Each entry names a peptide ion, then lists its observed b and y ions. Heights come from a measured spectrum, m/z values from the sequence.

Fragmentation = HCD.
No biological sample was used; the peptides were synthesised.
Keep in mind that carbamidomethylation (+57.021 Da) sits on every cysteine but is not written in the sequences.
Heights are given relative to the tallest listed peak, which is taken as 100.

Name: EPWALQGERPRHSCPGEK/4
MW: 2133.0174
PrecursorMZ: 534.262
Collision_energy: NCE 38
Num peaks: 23
147.113 54 y1
227.103 6 b2
276.155 6 y2
333.177 5 y3
430.230 25 y4
470.562 8 y12^3
513.248 27 y13^3
534.256 32 y9^2
550.943 73 y14^3
568.939 10 b14^3
574.622 100 y15^3
590.260 4 y5
597.303 8 b5
612.307 20 y10^2
636.648 44 y16^3
705.339 40 y12^2
729.373 4 b12^2
769.368 34 y13^2
814.351 7 y7
825.910 42 y14^2
852.905 17 b14^2
861.429 42 y15^2
1067.505 5 y9

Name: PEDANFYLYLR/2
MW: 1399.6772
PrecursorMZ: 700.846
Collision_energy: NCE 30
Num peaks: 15
175.119 21 y1
227.103 42 b2
288.203 11 y2
342.130 49 b3
413.167 19 b4
451.266 23 y3
527.210 11 b5
564.350 25 y4
674.278 6 b6
727.414 65 y5
874.482 52 y6
988.525 50 y7
1059.562 49 y8
1174.589 100 y9
1303.632 48 y10

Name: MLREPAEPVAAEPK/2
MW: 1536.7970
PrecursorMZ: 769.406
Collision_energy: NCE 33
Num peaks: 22
147.113 11 y1
244.166 100 y2
245.132 2 b2
356.205 2 y7^2
373.208 3 y3
401.233 5 b3
414.208 3 b7^2
444.245 5 y4
462.734 23 b8^2
512.268 11 b9^2
515.282 5 y5
530.276 7 b4
547.787 15 b10^2
583.305 5 b11^2
698.365 4 b6
711.404 7 y7
827.408 32 b7
1008.536 4 y10
1023.529 9 b9
1094.566 8 b10
1165.603 12 b11
1294.646 59 b12

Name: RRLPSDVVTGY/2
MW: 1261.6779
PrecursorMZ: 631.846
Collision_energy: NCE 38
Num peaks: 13
182.081 12 y1
239.103 10 y2
305.693 1 b5^2
313.210 2 b2
340.150 5 y3
363.206 100 b6^2
412.741 15 b7^2
462.275 10 b8^2
512.799 3 b9^2
541.309 3 b10^2
725.405 6 b6
824.474 4 b7
923.542 2 b8

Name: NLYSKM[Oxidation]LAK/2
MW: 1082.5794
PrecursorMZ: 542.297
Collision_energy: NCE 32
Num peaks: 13
147.113 20 y1
218.150 14 y2
228.134 39 b2
331.234 6 y3
391.198 16 b3
428.733 31 y7^2
478.269 12 y4
485.276 16 y8^2
606.364 8 y5
693.396 51 y6
753.360 4 b6
856.460 100 y7
866.444 4 b7

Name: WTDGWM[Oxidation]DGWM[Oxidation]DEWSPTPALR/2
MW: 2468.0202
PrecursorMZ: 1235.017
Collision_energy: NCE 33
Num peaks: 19
175.119 24 y1
288.134 3 b2
288.203 10 y2
359.240 2 y3
403.161 3 b3
456.293 77 y4
460.183 9 b4
557.341 8 y5
646.262 6 b5
654.393 100 y6
741.425 94 y7
793.297 3 b6
908.324 8 b7
927.505 41 y8
1056.547 29 y9
1171.574 29 y10
1318.610 12 y11
1561.710 10 y13
1676.737 2 y14

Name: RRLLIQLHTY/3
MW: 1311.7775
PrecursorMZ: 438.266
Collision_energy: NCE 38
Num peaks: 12
157.108 3 b2^2
182.081 21 y1
270.192 3 b4^2
283.129 11 y2
326.734 7 b5^2
390.764 100 b6^2
420.188 2 y3
447.306 40 b7^2
515.835 10 b8^2
652.462 4 b5
780.520 13 b6
893.604 7 b7

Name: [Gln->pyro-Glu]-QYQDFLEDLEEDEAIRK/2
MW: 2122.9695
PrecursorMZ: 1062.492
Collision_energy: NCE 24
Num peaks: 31
147.113 7 y1
275.103 3 b2
303.214 28 y2
403.161 19 b3
416.298 9 y3
487.335 17 y4
518.188 86 b4
551.791 3 y9^2
609.304 2 y10^2
616.378 33 y5
665.257 100 b5
673.825 5 y11^2
730.367 12 y12^2
731.405 18 y6
778.341 53 b6
803.902 82 y13^2
860.447 26 y7
861.415 21 y14^2
907.383 19 b7
925.444 9 y15^2
989.490 33 y8
1022.410 14 b8
1102.574 43 y9
1135.494 12 b9
1217.601 36 y10
1264.537 5 b10
1346.643 38 y11
1459.728 22 y12
1606.796 3 y13
1721.823 3 y14
1977.871 3 b16

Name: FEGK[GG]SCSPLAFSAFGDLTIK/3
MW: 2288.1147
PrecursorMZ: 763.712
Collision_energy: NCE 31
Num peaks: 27
147.113 13 y1
260.197 11 y2
277.118 30 b2
334.140 8 b3
361.245 23 y3
397.226 5 y7^2
474.329 22 y4
504.216 6 b8^2
549.795 2 y10^2
560.758 5 b9^2
576.278 10 b4
589.356 11 y5
596.277 9 b10^2
646.377 65 y6
663.310 7 b5
690.382 7 y13^2
793.445 90 y7
823.340 5 b6
864.483 68 y8
910.372 21 b7
951.515 100 y9
1098.583 61 y10
1120.509 14 b9
1169.620 43 y11
1191.546 23 b10
1282.704 6 y12
1379.757 8 y13

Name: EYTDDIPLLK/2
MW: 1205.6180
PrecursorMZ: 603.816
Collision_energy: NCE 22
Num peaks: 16
147.113 27 y1
260.197 12 y2
293.113 23 b2
373.281 4 y3
394.161 4 b3
457.763 35 y8^2
470.334 100 y4
539.295 6 y9^2
583.418 19 y5
624.215 2 b5
698.445 27 y6
737.299 3 b6
813.472 36 y7
914.519 55 y8
947.436 1 b8
1060.520 2 b9

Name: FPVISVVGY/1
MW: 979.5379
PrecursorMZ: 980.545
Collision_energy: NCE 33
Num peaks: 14
182.081 4 y1
239.103 5 y2
245.128 50 b2
338.171 11 y3
344.197 100 b3
437.239 1 y4
457.281 56 b4
524.271 1 y5
544.313 41 b5
637.356 3 y6
643.381 33 b6
742.450 13 b7
799.471 4 b8
833.477 1 y8

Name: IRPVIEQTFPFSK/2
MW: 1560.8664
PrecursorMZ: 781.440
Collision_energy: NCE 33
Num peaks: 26
147.113 15 y1
234.145 61 y2
270.192 24 b2
354.724 3 b6^2
381.213 10 y3
418.753 5 b7^2
466.314 4 b4
469.277 15 b8^2
478.266 100 y4
542.811 3 b9^2
579.398 10 b5
591.338 3 b10^2
625.334 10 y5
646.848 3 y11^2
708.440 14 b6
724.898 2 y12^2
726.382 4 y6
836.499 11 b7
854.441 3 y7
937.547 28 b8
983.483 3 y8
1084.615 76 b9
1096.567 3 y9
1292.688 15 y11
1328.736 14 b11
1415.768 5 b12

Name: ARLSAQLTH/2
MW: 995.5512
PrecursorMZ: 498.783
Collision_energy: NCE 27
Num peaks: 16
156.077 100 y1
228.146 3 b2
257.124 30 y2
314.182 4 b6^2
370.208 5 y3
370.724 3 b7^2
421.248 7 b8^2
428.262 1 b4
463.264 1 y8^2
498.267 8 y4
569.304 1 y5
627.357 16 b6
656.336 1 y6
740.441 22 b7
769.420 3 y7
841.489 45 b8